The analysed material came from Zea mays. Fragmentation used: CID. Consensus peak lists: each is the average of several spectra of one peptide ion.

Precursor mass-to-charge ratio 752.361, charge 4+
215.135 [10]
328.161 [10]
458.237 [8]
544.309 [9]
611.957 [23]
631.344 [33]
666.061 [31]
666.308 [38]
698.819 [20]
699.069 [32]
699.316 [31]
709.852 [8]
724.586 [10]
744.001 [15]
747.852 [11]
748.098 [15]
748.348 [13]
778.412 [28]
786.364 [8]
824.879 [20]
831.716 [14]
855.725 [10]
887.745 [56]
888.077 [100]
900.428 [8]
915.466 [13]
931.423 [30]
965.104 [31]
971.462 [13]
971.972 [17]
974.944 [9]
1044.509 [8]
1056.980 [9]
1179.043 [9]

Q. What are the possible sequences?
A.
* ITMPAHLMYDGKDDNLFEHFSAVAQR (99%)

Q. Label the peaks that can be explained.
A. 544.309 y5; 631.344 y6; 778.412 y7; 915.466 y8; 458.237 y8^2; 1044.509 y9; 709.852 y12^2; 824.879 y14^2; 611.957 y16^3; 974.944 y17^2; 831.716 y21^3; 887.745 y23^3; 666.061 y23^4; 931.423 y24^3; 698.819 y24^4; 965.104 y25^3; 215.135 b2; 328.161 b3-H2O; 747.852 precursor-H2O^4; 748.098 precursor-NH3^4; 666.308 y23^4+i; 699.069 y24^4+i; 699.316 y24^4+2i; 748.348 precursor-NH3^4+i; 888.077 y23^3+i